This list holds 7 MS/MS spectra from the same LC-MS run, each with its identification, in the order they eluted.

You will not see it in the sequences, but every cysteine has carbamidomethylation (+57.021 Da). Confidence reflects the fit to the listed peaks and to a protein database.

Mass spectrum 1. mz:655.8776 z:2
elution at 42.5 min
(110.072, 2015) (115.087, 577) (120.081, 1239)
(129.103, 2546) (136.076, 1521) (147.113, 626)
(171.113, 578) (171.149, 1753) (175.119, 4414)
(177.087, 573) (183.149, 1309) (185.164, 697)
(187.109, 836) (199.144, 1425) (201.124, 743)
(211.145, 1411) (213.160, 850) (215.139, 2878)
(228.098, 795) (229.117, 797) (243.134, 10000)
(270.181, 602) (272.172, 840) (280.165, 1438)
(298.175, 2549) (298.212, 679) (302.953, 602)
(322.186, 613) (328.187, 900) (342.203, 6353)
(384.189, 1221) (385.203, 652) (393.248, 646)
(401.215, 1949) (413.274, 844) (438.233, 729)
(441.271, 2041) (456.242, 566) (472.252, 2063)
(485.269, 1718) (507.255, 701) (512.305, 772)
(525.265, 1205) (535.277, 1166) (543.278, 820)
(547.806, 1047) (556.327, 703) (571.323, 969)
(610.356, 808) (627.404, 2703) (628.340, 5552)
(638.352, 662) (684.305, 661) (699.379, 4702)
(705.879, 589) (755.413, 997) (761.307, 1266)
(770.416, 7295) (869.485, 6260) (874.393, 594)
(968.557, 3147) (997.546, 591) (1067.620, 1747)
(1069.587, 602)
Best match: LEVVVAAGVAPER at M+1
ID confidence: very strong
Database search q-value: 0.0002; Taxon: Frankia alni; Observed mass: 1309.741 Da (M+1 peak)
Fragment matches: 243.134 [b2] | 770.416 [y8] | 342.203 [b3] | 869.485 [y9] | 628.340 [y6] | 699.379 [y7] | 175.119 [y1] | 968.557 [y10] | 215.139 [a2] | 472.252 [y4] | 441.271 [b4] | 401.215 [y3] | 171.149 [internal-VV-CO] | 1067.620 [y11] | 199.144 [internal-VV] | 384.189 [y3-NH3] | 571.323 [y5] | 328.187 [internal-EVV] | 413.274 [a4] | 229.117 [internal-EV] | 201.124 [internal-EV-CO] | 298.212 [internal-VVV] | 270.181 [internal-VVA] | 171.113 [internal-VA]

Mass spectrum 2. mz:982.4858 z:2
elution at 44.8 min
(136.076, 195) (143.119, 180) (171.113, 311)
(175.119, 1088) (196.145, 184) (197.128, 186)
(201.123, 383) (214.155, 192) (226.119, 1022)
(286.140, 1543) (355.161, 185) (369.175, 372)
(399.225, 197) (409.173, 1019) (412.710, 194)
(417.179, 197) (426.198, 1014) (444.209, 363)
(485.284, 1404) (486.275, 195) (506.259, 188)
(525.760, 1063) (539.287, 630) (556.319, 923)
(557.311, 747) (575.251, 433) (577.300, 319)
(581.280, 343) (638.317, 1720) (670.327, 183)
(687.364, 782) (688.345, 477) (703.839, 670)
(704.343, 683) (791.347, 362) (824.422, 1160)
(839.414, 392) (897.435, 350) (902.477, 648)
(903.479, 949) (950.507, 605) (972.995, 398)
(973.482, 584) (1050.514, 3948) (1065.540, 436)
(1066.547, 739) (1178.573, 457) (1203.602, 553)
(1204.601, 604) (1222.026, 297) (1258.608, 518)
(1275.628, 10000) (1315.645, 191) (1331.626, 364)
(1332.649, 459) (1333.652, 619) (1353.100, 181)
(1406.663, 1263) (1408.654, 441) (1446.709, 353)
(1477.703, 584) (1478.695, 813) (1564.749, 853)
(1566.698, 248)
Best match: GLDLSAMPQPEHMAPAAAR at M+1
ID confidence: very strong
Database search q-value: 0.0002; Taxon: Frankia alni; Observed mass: 1962.957 Da (M+1 peak)
Fragment matches: 1275.628 [y12] | 1050.514 [y10] | 638.317 [y12++] | 286.140 [b3] | 485.284 [y5] | 1406.663 [y13] | 824.422 [y8] | 175.119 [y1] | 525.760 [y10++] | 226.119 [internal-PQ] | 556.319 [y6] | 1564.749 [y15] | 1478.695 [b14] | 687.364 [y7] | 704.343 [y13++ 13C] | 703.839 [y13++] | 539.287 [b6-H2O] | 1477.703 [y14] | 1178.573 [y11] | 839.414 [y16++] | 201.123 [internal-LS] | 581.280 [y11-NH3++] | 171.113 [b2] | 399.225 [b4] | 355.161 [internal-QPE] | 670.327 [b7-H2O] | 143.119 [a2]

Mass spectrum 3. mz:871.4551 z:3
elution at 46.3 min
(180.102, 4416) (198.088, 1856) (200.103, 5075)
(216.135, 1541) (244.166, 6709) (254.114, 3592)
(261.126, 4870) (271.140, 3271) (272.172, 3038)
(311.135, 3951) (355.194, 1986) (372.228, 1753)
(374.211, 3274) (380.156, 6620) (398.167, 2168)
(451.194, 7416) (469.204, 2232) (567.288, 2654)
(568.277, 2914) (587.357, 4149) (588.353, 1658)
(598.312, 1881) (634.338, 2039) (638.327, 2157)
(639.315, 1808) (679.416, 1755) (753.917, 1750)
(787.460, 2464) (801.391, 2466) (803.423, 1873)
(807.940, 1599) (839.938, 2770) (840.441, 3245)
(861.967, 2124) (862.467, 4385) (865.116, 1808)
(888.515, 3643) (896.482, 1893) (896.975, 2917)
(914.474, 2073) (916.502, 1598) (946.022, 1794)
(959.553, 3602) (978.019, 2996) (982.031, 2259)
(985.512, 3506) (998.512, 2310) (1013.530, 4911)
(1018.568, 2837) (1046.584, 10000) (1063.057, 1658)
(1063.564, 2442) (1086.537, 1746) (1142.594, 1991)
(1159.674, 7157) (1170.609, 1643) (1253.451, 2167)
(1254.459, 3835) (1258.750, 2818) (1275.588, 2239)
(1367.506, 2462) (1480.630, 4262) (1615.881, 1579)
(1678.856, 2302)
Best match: QAAGSAVAYLGDTM(+15.99)VLSATTVSKQPK at M+2
ID confidence: very strong
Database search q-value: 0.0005; Taxon: Frankia alni; Observed mass: 2611.343 Da (M+2 peak)
Fragment matches: 1046.584 [y10] | 1159.674 [y11] | 244.166 [y2] | 200.103 [b2] | 1013.530 [y19++] | 587.357 [y5] | 311.135 [b4-NH3] | 888.515 [y8] | 959.553 [y9] | 254.114 [b3-NH3] | 271.140 [b3] | 840.441 [y16++ 13C] | 978.019 [y18++] | 568.277 [b7-NH3] | 1258.750 [y12] | 839.938 [y16++] | 567.288 [b7-H2O] | 801.391 [b9-H2O] | 787.460 [y7] | 1063.564 [y20++ 13C] | 1678.856 [y16] | 469.204 [b6-NH3] | 398.167 [b5-NH3] | 638.327 [b8-H2O] | 914.474 [b10-H2O] | 355.194 [y3-NH3] | 896.482 [y17++] | 639.315 [b8-NH3] | 865.116 [p-NH3+++] | 372.228 [y3] | 753.917 [y14++] | 1086.537 [b12-H2O] | 1063.057 [y20++] | 1170.609 [y23++] | 807.940 [y16-CH4SO++] | 216.135 [internal-SK]

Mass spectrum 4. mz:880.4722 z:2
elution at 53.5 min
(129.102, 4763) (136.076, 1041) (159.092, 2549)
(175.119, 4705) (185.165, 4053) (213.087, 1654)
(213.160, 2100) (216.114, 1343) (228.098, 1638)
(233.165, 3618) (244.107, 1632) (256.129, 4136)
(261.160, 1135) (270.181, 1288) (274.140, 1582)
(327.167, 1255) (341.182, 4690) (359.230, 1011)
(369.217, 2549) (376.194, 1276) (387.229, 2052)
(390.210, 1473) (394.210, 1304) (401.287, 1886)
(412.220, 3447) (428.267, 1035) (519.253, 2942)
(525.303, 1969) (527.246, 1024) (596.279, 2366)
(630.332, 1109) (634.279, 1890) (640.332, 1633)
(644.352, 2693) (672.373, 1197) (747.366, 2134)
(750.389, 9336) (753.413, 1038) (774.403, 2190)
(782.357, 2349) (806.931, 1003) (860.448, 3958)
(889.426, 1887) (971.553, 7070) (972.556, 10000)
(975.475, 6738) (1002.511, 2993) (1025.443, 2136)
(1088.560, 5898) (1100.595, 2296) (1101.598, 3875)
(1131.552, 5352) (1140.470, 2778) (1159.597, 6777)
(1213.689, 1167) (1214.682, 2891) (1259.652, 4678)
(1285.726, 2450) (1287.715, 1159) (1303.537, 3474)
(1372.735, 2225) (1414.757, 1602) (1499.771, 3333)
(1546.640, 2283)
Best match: ATTLLKELDEEDLLR at M+1
ID confidence: strong
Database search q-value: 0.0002; Taxon: Frankia alni; Observed mass: 1758.930 Da (M+1 peak)
Fragment matches: 1131.552 [y9] | 175.119 [y1] | 1259.652 [y10] | 256.129 [b3-H2O] | 1002.511 [y8] | 369.217 [b4-H2O] | 1372.735 [y11] | 774.403 [y6] | 387.229 [b4] | 889.426 [y7] | 401.287 [y3] | 274.140 [b3] | 630.332 [y10++] | 359.230 [a4]
Apparently also in the isolation window: FLPDKAIDLIDEAGSR, charge 2, m/z 880.46; its peaks: 261.160 [b2] | 390.210 [y4] | 519.253 [y5] | 634.279 [y6] | 672.373 [b6] | 747.366 [y7] | 860.448 [y8] | 975.475 [y9] | 1088.560 [y10] | 1159.597 [y11] | 1499.771 [y14]

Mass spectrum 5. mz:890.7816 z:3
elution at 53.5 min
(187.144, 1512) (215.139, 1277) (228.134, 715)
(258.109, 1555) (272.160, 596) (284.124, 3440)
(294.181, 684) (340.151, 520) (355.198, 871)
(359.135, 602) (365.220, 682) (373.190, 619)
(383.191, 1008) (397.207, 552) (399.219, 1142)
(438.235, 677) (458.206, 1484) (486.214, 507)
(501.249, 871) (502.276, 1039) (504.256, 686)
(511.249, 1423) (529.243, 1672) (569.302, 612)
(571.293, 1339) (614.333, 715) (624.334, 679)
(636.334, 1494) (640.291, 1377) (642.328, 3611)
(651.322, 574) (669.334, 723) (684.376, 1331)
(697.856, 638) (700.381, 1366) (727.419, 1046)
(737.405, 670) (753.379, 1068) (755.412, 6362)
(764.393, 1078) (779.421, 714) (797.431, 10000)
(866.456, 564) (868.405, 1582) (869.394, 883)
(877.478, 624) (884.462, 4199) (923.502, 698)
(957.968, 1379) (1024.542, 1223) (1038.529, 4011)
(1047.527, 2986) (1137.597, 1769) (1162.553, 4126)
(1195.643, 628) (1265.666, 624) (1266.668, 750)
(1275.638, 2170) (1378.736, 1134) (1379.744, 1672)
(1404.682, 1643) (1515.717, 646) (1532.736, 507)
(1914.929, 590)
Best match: APTCVILPADVQELDYSPPTHAFK at M+1
ID confidence: strong
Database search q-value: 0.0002; Taxon: Frankia alni; Observed mass: 2669.323 Da (M+1 peak)
Fragment matches: 797.431 [y7] | 755.412 [b7] | 884.462 [y8] | 1162.553 [y10] | 1038.529 [b10] | 642.328 [b6] | 284.124 [internal-PAD] | 1047.527 [y9] | 1275.638 [y11] | 1137.597 [b11] | 529.243 [b5] | 1404.682 [y12] | 258.109 [internal-QE] | 458.206 [internal-PTCV] | 511.249 [internal-PADVQ] | 957.968 [y17++] | 640.291 [internal-PADVQE] | 700.381 [y6] | 571.293 [internal-PTCVI] | 684.376 [internal-PTCVIL] | 399.219 [y7++] | 727.419 [a7] | 502.276 [y4] | 383.191 [internal-PADV] | 501.249 [a5] | 1266.668 [b12 13C] | 228.134 [internal-VQ] | 614.333 [a6] | 779.421 [y7-H2O] | 923.502 [b9] | 504.256 [internal-PPTHA] | 294.181 [y2] | 365.220 [y3] | 737.405 [b7-H2O] | 1515.717 [y13-NH3] | 1265.666 [b12] | 373.190 [internal-CVI] | 1914.929 [y17] | 651.322 [internal-PPTHAF] | 866.456 [y8-H2O] | 397.207 [internal-LPAD] | 1532.736 [y13]

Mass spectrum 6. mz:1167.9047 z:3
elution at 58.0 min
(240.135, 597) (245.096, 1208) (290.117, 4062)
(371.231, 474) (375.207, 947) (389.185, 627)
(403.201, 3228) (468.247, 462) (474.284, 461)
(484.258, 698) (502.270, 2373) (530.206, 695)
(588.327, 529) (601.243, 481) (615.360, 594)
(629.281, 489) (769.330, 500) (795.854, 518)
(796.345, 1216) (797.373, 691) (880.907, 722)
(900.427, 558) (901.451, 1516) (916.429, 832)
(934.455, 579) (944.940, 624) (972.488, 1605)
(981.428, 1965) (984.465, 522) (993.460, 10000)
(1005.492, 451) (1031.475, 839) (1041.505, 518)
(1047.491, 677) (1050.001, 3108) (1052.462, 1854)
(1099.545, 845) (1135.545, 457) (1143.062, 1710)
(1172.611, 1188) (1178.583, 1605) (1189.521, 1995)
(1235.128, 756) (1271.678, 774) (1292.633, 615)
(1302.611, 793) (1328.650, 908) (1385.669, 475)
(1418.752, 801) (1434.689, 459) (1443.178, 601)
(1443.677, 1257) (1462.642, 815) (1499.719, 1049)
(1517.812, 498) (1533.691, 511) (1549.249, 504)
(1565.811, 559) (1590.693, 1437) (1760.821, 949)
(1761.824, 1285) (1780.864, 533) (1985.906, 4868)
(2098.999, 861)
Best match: SAMIVLDDADLASVLPGAGLGACLHAGQGCAMTTR at M+2
ID confidence: very strong
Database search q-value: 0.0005; Taxon: Frankia alni; Observed mass: 3500.692 Da (M+2 peak)
Fragment matches: 993.460 [y20++] | 1985.906 [y20] | 290.117 [b3] | 403.201 [b4] | 1050.001 [y21++] | 502.270 [b5] | 1189.521 [y11] | 981.428 [y9] | 1052.462 [y10] | 1143.062 [y23++] | 1178.583 [y24++] | 1590.693 [y15] | 1761.824 [y17 13C] | 1443.677 [y29++ 13C] | 796.345 [y7] | 1499.719 [y30++] | 1760.821 [y17] | 375.207 [a4] | 2098.999 [y21] | 1099.545 [y22++] | 1031.475 [b10] | 916.429 [b9] | 1462.642 [y13] | 1302.611 [b13] | 1235.128 [y25++] | 880.907 [y17++] | 484.258 [b5-H2O] | 944.940 [y19++] | 1292.633 [y26++] | 1443.178 [y29++] | 615.360 [b6] | 984.465 [y20-H2O++] | 1041.505 [y21-NH3++] | 795.854 [y15++] | 1533.691 [y14] | 1549.249 [y31++] | 1385.669 [y28++] | 371.231 [internal-LASV]

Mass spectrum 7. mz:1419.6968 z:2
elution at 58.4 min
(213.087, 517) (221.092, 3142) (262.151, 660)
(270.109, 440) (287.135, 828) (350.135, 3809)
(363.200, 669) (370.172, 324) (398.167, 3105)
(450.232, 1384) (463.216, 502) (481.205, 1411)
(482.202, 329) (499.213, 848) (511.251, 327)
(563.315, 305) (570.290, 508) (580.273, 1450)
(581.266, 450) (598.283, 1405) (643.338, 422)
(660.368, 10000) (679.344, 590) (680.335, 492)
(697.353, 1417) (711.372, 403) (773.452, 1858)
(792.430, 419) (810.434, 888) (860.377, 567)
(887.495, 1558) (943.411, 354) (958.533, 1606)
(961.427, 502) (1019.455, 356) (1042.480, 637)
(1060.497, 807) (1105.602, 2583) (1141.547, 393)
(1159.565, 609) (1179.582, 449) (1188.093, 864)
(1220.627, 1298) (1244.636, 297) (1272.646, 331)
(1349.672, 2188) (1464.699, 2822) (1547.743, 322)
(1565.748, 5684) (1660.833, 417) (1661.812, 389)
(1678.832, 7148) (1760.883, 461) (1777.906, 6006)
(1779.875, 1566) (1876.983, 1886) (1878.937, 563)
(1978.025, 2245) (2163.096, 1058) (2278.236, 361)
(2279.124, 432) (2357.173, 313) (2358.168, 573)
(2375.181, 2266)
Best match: GYELPDGQTVVLTDEDFANLPLSTSR at M+1
ID confidence: very strong
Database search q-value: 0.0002; Taxon: Frankia alni; Observed mass: 2837.379 Da (M+1 peak)
Fragment matches: 660.368 [y6] | 1678.832 [y15] | 1777.906 [y16] | 1565.748 [y14] | 350.135 [b3] | 221.092 [b2] | 398.167 [internal-PDGQ] | 1464.699 [y13] | 1105.602 [y10] | 2375.181 [y22] | 1978.025 [y18] | 1349.672 [y12] | 1876.983 [y17] | 773.452 [y7] | 958.533 [y9] | 887.495 [y8] | 598.283 [internal-PDGQTV] | 450.232 [y4] | 1220.627 [y11] | 2163.096 [y20] | 1188.093 [y22++] | 499.213 [internal-PDGQT] | 287.135 [internal-GQT] | 1060.497 [b10] | 363.200 [y3] | 262.151 [y2] | 1042.480 [b10-H2O] | 1159.565 [b11] | 2358.168 [y22-NH3] | 860.377 [b8] | 213.087 [internal-PD] | 463.216 [b4] | 961.427 [b9] | 1760.883 [y16-NH3] | 1179.582 [y22-NH3++] | 270.109 [internal-PDG] | 643.338 [y6-NH3] | 1660.833 [y15-H2O] | 1141.547 [b11-H2O] | 1661.812 [y15-NH3] | 943.411 [b9-H2O] | 1272.646 [b12] | 1547.743 [y14-H2O] | 2357.173 [y22-H2O] | 563.315 [y5] | 1244.636 [y23++]

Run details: The biological material was derived from Frankia alni ACN14a. Experimental condition: strain: ACN14a. Cleavage enzyme: trypsin. Measurements were performed with Q Exactive as the instrument.